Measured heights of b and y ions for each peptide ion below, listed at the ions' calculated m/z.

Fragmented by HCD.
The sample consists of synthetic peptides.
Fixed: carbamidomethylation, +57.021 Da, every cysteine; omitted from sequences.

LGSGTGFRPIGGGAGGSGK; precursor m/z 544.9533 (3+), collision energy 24
```
147.113	1.2 = y1
171.113	31.9 = b2
204.134	0.8 = y2
258.145	11.4 = b3
267.138	0.4 = y7++
291.166	0.5 = y3
295.648	0.3 = y8++
315.166	3.7 = b4
324.159	0.6 = y9++
348.188	0.5 = y4
388.706	1.5 = b8++
405.209	2.1 = y5
416.214	4.5 = b5
429.227	3.3 = y11++
437.233	1.3 = b9++
473.235	0.8 = b6
476.246	7.8 = y6
493.775	3.0 = b10++
507.278	8.2 = y12++
522.285	1.3 = b11++
550.796	0.4 = b12++
580.812	13.1 = y13++
590.289	2.0 = y8
609.323	62.4 = y14++
647.311	7.5 = y9
659.847	28.0 = y15++
688.357	40.8 = y16++
731.873	79.3 = y17++
760.384	100.0 = y18++
760.395	100.0 = y10
776.405	1.3 = b8
857.448	2.0 = y11
873.458	0.4 = b9
```

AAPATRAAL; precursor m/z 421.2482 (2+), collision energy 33
```
132.102	6.6 = y1
143.081	10.5 = b2
203.139	1.8 = y2
240.134	1.1 = b3
284.664	14.2 = b6++
350.211	75.4 = y7++
430.277	2.8 = y4
531.325	48.3 = y5
568.320	10.3 = b6
602.362	100.0 = y6
639.357	0.6 = b7
699.415	53.0 = y7
```

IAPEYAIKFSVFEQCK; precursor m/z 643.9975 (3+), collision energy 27
```
147.113	3.5 = y1
185.128	31.2 = b2
282.181	0.5 = b3
307.143	7.6 = y2
356.160	3.8 = y5++
405.694	1.3 = y6++
411.224	2.1 = b4
435.202	5.9 = y3
449.210	0.5 = y7++
522.745	3.1 = y8++
564.245	9.3 = y4
574.287	15.2 = b5
586.792	7.1 = y9++
643.334	4.1 = y10++
645.324	2.1 = b6
678.853	10.1 = y11++
711.313	24.5 = y5
758.408	0.6 = b7
760.384	50.2 = y12++
810.381	7.3 = y6
824.906	21.6 = y13++
873.432	100.0 = y14++
897.413	14.2 = y7
908.951	13.8 = y15++
1044.482	14.3 = y8
1172.577	7.4 = y9
1285.661	2.7 = y10
1356.698	1.1 = y11
1519.761	1.0 = y12
```

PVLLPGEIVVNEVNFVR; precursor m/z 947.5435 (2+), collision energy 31
```
175.119	5.0 = y1
197.128	46.6 = b2
310.213	100.0 = b3
423.297	22.9 = b4
520.349	1.5 = b5
535.299	2.2 = y4
634.367	4.4 = y5
706.413	2.2 = b7
736.399	12.5 = y13++
763.410	3.5 = y6
792.941	3.7 = y14++
877.453	8.1 = y7
976.521	8.4 = y8
1075.589	10.1 = y9
1188.674	5.5 = y10
1317.716	2.1 = y11
1374.738	5.3 = y12
1471.790	91.8 = y13
1584.874	6.0 = y14
```

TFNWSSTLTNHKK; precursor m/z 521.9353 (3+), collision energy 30
```
147.113	43.5 = y1
249.123	38.4 = b2
275.208	6.1 = y2
363.166	12.8 = b3
412.267	6.9 = y3
421.248	5.3 = y7++
464.764	9.6 = y8++
508.280	26.0 = y9++
526.310	6.9 = y4
601.320	45.0 = y10++
627.357	22.0 = y5
658.341	100.0 = y11++
731.875	18.8 = y12++
740.441	14.1 = y6
841.489	12.3 = y7
928.521	28.2 = y8
1015.553	58.2 = y9
```

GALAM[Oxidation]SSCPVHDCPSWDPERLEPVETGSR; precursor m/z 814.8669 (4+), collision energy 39
```
129.066	4.0 = b2
175.119	9.0 = y1
242.150	23.7 = b3
262.151	0.7 = y2
275.135	0.3 = y5++
313.187	4.3 = b4
319.172	1.6 = y3
373.196	0.9 = y7++
420.220	13.8 = y4
460.222	0.7 = b5
549.263	2.4 = y5
572.309	7.2 = y10++
636.831	0.9 = y11++
648.331	0.8 = y6
685.357	100.0 = y12++
742.871	1.6 = y13++
745.384	17.2 = y7
756.343	6.2 = y19+++
821.717	3.4 = y21+++
835.910	1.2 = y14++
874.427	3.3 = y8
875.060	1.0 = y22+++
879.426	1.5 = y15++
927.953	9.8 = y16++
933.082	1.1 = y24+++
987.511	4.6 = y9
1007.968	15.4 = y17++
1065.481	8.4 = y18++
1134.011	6.8 = y19++
1183.545	1.5 = y20++
1232.072	6.3 = y21++
1369.707	5.3 = y12
```

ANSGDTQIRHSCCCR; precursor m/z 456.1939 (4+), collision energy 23
```
175.119	0.7 = y1
186.087	12.0 = b2
273.119	1.0 = b3
371.625	1.8 = y5++
459.869	10.6 = y10+++
495.180	0.7 = y3
498.212	11.1 = y11+++
517.219	22.7 = y12+++
518.205	4.1 = y7++
546.229	100.0 = y13+++
549.886	0.5 = b14+++
574.747	3.8 = y8++
584.244	20.2 = y14+++
638.776	3.3 = y9++
655.211	0.6 = y4
689.300	4.2 = y10++
742.243	0.7 = y5
746.814	3.7 = y11++
775.324	4.6 = y12++
818.841	0.7 = y13++
824.325	1.6 = b14++
```